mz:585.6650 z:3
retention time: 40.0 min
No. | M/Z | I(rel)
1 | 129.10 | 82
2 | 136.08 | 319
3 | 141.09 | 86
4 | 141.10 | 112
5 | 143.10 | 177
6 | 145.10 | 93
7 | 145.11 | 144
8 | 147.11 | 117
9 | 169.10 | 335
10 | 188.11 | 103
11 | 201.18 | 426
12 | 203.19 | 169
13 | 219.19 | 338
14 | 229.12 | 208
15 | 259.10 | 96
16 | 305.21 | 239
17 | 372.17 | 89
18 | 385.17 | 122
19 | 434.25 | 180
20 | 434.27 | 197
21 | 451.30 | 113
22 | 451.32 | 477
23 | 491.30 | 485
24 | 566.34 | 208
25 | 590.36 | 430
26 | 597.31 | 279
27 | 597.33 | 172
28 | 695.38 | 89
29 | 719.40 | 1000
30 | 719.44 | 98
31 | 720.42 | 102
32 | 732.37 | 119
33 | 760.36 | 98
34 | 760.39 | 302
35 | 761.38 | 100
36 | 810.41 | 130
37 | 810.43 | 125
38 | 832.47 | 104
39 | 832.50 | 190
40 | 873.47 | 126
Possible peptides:
  (+304.21)-WVEILDEDK(+304.21) (0.99)
Mods: an iTRAQ 8-plex tag on the N-terminus and an iTRAQ 8-plex tag on K9
Molecular formula: C66[13C]14H127N17[15N]2O24
Theoretical neutral mass: 1753.9712 Da
Intensity explained: 39%
Cleavages seen: 8 of 8
Residues the ladder does not order: none
Fragment annotation: 719.40 (b3), 491.30 (b1), 451.32 (y1), 590.36 (b2), 305.21 (cleaved tag), 566.34 (y2), 832.50 (b4), 810.41 (y4), 695.38 (y3)

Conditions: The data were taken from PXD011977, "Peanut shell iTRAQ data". The biological material was derived from Arachis hypogaea. Sample conditions: run type: fraction series; material: shell; extract: high-pH reversed-phase peptide fraction; itraq channels: mixed treatment conditions. The proteins were cleaved with trypsin. Acquisition instrument: TripleTOF 5600.